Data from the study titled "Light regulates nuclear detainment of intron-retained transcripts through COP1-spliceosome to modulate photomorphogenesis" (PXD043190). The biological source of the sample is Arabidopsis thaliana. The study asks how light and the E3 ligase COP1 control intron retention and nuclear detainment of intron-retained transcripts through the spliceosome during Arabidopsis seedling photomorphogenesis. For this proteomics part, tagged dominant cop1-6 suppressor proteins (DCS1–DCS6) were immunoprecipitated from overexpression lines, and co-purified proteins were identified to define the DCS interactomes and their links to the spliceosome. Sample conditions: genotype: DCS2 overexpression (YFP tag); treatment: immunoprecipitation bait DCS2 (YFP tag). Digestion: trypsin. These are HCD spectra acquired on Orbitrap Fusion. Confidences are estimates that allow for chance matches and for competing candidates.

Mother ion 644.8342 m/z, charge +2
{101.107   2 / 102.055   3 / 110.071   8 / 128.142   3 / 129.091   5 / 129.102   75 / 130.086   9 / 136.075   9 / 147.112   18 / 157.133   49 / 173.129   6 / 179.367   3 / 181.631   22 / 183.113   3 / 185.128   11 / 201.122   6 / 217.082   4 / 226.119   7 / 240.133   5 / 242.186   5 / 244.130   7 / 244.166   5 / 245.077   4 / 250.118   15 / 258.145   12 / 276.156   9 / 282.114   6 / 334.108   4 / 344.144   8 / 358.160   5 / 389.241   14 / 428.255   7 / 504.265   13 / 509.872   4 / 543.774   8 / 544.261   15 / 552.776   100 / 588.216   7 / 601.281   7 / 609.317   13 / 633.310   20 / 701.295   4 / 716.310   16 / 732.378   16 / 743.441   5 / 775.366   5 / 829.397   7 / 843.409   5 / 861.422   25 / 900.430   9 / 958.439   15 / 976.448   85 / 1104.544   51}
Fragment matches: 552.776 [y9^2], 976.448 [y8], 129.102 [y1-H2O], 1104.544 [y9], 157.133 [a2], 861.422 [y7], 633.310 [y5], 147.112 [y1], 732.378 [y6], 958.439 [y8-H2O], 544.261 [y9-NH3^2], 389.241 [y3], 609.317 [y10^2], 504.265 [y4], 258.145 [y2-H2O], 185.128 [b2], 900.430 [b8], 276.156 [y2], 130.086 [y1-NH3], 344.144 [int DEV], 543.774 [y9-H2O^2], 428.255 [b4], 244.130 [int KD], 843.409 [y7-H2O], 242.186 [int IK], 358.160 [int EVE], 245.077 [int DE], 217.082 [int DE-CO], 102.055 [E immonium], 101.107 [K immonium]
Proposed peptide: AIKDEVEDLEK
Confidence: 0.99
Other candidates: none
Precursor mass error: -1.5 ppm
Share of listed intensity explained: 79%
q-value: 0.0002
Observed mass: 1287.654 Da
Residues whose order the peaks leave open: none